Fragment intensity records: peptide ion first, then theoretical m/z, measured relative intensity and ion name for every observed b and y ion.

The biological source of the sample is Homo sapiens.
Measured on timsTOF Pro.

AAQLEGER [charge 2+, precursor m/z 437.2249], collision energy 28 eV
361.183, 561 = y3
490.226, 561 = y4
603.310, 769 = y5
731.368, 1000 = y6
802.405, 637 = y7

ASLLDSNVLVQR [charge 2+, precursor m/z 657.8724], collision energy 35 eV
402.246, 300 = y3
500.271, 393 = b5
515.330, 626 = y4
587.304, 520 = b6
614.398, 300 = y5
728.441, 1000 = y6
800.415, 380 = b8
815.473, 447 = y7
913.499, 213 = b9
930.500, 660 = y8
1043.584, 533 = y9
1156.668, 493 = y10

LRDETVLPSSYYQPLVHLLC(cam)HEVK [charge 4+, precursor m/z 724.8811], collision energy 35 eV
246.181, 316 = y2
512.283, 582 = y4
514.262, 384 = b4
615.310, 458 = b5
624.350, 622 = y10++
672.313, 418 = y5
714.378, 785 = b6
785.397, 412 = y6
818.437, 401 = y13++
827.462, 1000 = b7
898.482, 198 = y7
987.001, 723 = y16++
1035.527, 503 = y17++
1035.540, 706 = y8
1344.746, 249 = y11

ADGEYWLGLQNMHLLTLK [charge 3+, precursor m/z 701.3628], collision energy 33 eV
244.093, 718 = b3
361.245, 495 = y3
373.135, 626 = b4
474.329, 398 = y4
485.281, 432 = y8++
536.199, 534 = b5
549.310, 607 = y9++
587.413, 524 = y5
634.363, 583 = y11++
690.905, 1000 = y12++
722.278, 456 = b6
724.472, 650 = y6
783.945, 869 = y13++
855.512, 223 = y7
865.477, 107 = y14++
892.384, 223 = b8
929.998, 413 = y15++
958.509, 689 = y16++
969.555, 262 = y8
1097.614, 568 = y9
1267.719, 340 = y11
1380.803, 44 = y12
1628.753, 238 = b14

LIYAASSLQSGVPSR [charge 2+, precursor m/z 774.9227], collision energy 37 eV
359.204, 453 = y3
461.276, 227 = b4
515.294, 532 = y5
532.313, 409 = b5
602.326, 345 = y6
619.345, 434 = b6
706.377, 379 = b7
730.384, 1000 = y7
819.461, 44 = b8
843.468, 399 = y8
930.500, 143 = y9
1017.532, 635 = y10
1034.552, 320 = b10
1088.569, 113 = y11
1159.607, 458 = y12
1322.670, 256 = y13

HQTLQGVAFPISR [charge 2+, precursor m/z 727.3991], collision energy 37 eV
262.151, 414 = y2
266.125, 959 = b2
367.172, 1000 = b3
375.235, 329 = y3
472.288, 518 = y4
480.257, 324 = b4
608.315, 401 = b5
619.356, 257 = y5
665.337, 401 = b6
690.393, 333 = y6
764.405, 356 = b7
789.462, 504 = y7
835.442, 351 = b8
846.483, 432 = y8
974.542, 288 = y9
982.510, 275 = b9
1087.626, 320 = y10
1188.674, 351 = y11
1316.732, 90 = y12

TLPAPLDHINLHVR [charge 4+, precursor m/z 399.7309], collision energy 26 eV
274.187, 507 = y2
411.246, 341 = y3
444.762, 627 = y7++
480.282, 571 = b5
502.275, 581 = y8++
524.330, 406 = y4
558.817, 581 = y9++
607.344, 590 = y10++
638.373, 1000 = y5
642.862, 525 = y11++
691.389, 567 = y12++
751.457, 958 = y6
888.516, 585 = y7
1003.543, 309 = y8
1116.627, 544 = y9

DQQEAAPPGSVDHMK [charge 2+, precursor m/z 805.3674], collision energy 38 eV
372.151, 1000 = b3
415.212, 577 = y3
501.194, 423 = b4
530.239, 649 = y4
572.231, 803 = b5
643.268, 387 = b6
773.361, 759 = y7
870.414, 277 = y8
967.467, 985 = y9
1038.504, 701 = y10
1109.541, 664 = y11
1238.583, 781 = y12
1332.582, 525 = b13

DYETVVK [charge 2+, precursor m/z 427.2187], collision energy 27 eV
246.181, 1000 = y2
408.140, 578 = b3
446.297, 747 = y4
509.188, 556 = b4
575.340, 535 = y5
738.403, 662 = y6

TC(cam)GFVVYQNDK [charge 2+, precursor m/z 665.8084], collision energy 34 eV
319.107, 817 = b3
504.241, 758 = y4
565.244, 950 = b5
667.305, 425 = y5
766.373, 858 = y6
827.376, 258 = b7
865.441, 1000 = y7
1012.510, 275 = y8
1069.531, 750 = y9

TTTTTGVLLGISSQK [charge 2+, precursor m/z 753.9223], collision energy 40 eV
362.203, 764 = y3
449.235, 759 = y4
562.320, 443 = y5
563.267, 558 = b6
619.341, 535 = y6
732.425, 609 = y7
775.420, 948 = b8
845.509, 879 = y8
944.578, 293 = y9
1001.599, 431 = y10
1102.647, 1000 = y11
1203.694, 115 = y12
1304.742, 604 = y13